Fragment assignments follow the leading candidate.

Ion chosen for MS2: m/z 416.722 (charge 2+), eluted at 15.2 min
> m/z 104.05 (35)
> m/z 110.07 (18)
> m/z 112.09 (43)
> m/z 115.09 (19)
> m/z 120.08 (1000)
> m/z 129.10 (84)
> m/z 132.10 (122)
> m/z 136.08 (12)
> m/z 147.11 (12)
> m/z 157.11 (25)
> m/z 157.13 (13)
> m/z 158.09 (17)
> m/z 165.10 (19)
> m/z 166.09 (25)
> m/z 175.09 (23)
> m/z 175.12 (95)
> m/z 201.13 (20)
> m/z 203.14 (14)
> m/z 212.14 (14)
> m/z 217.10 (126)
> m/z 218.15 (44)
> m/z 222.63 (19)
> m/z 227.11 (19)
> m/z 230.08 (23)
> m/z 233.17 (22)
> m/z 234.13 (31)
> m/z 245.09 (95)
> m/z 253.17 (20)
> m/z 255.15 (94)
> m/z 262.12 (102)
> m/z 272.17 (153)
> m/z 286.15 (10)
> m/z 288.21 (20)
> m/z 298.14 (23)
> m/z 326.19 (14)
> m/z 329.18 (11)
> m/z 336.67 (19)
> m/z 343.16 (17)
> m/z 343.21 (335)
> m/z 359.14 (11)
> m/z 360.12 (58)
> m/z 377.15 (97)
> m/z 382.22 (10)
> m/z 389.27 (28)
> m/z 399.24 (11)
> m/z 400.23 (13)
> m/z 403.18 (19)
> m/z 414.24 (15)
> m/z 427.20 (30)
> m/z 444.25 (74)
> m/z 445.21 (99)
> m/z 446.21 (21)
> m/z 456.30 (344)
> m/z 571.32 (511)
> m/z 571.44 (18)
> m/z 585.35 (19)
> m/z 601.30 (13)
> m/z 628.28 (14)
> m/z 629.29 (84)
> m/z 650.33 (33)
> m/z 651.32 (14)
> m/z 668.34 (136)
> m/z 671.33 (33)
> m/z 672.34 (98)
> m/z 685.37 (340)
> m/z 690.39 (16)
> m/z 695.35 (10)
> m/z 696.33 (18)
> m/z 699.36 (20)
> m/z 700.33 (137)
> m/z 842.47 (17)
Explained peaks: 112.09 immonium R-NH3; 120.08 immonium F; 157.11 y1-H2O; 158.09 y1-NH3; 175.12 y1; 230.08 int. ND; 234.13 a2; 245.09 b2-NH3; 255.15 y2-NH3; 262.12 b2; 272.17 y2; 326.19 y3-NH3; 343.21 y3; 359.14 b3-H2O; 360.12 b3-NH3; 377.15 b3; 456.30 y4; 571.32 y5; 668.34 y6-NH3; 685.37 y6
Possible sequences:
1) FNDLAPR, very high
Calculated monoisotopic mass: 831.4239 Da; Explained intensity: 68%; Backbone bonds with an ion: 6 of 6; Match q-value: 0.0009; From protein: Large ribosomal subunit protein bL17 (rplQ, A0A1M6GAK4); Specificity: one end was not made by the enzyme; Order taken from the database: none

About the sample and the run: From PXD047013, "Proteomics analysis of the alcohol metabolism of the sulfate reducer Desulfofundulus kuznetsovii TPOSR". The sample derives from Desulfofundulus sp. TPOSR. Conditions of this sample: strain: TPOSR (DSM 110707); genome: GCF_011393055.1; material: cells; treatment: methanol (20 mM) as electron donor; time: mid-exponential phase. Proteolysis was carried out with trypsin. MS instrument: Orbitrap Exploris 480 | fragmentation: HCD.